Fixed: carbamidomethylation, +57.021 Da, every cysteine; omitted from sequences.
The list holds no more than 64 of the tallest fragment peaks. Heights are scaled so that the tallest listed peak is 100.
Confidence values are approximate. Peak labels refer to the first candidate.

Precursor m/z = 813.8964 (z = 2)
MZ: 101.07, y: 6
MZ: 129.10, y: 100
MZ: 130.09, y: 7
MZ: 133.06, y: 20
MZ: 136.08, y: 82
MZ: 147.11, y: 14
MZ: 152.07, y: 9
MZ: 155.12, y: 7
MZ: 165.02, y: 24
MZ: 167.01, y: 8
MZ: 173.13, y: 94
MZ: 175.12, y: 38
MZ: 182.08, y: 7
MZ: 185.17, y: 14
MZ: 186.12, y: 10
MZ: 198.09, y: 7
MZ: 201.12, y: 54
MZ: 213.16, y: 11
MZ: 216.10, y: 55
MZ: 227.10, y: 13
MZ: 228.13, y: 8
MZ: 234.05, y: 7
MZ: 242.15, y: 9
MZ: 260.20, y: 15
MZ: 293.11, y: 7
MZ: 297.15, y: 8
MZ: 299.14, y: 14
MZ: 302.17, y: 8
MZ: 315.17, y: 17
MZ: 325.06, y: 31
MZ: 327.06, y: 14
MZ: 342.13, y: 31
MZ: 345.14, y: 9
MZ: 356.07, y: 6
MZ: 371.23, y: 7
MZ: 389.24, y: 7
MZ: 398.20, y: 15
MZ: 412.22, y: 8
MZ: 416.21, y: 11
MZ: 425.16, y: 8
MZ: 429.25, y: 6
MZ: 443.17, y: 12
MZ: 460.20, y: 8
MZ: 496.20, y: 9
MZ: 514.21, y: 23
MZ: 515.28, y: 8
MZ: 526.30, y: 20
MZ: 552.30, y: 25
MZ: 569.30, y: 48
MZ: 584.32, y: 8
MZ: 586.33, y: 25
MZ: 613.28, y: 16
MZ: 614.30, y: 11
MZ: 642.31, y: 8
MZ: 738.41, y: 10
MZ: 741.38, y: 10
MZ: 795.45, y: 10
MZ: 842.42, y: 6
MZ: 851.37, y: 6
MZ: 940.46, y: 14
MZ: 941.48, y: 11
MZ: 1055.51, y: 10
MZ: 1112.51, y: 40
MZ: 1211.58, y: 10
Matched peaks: 129.10 = y1-H2O, 130.09 = y1-NH3, 136.08 = Y immonium, 147.11 = y1, 173.13 = a2, 201.12 = b2, 260.20 = y2, 297.15 = int(VTN-H2O), 302.17 = b3, 315.17 = int(VTN), 389.24 = y3, 398.20 = b4-H2O, 416.21 = b4, 515.28 = b5, 552.30 = y4, 738.41 = y6, 940.46 = y8, 1112.51 = y10, 1211.58 = y11
Possible peptides:
1) TVTNVGDSDSVYEIK | confident
Modified residues: none | Chemical formula: C69H111N17O28 | Monoisotopic mass: 1625.7784 Da

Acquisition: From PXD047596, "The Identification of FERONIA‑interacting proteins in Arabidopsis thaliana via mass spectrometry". organism=Arabidopsis thaliana. Proteolytic enzyme: trypsin. Spectra were acquired by HCD fragmentation; the instrument was Q Exactive HF-X.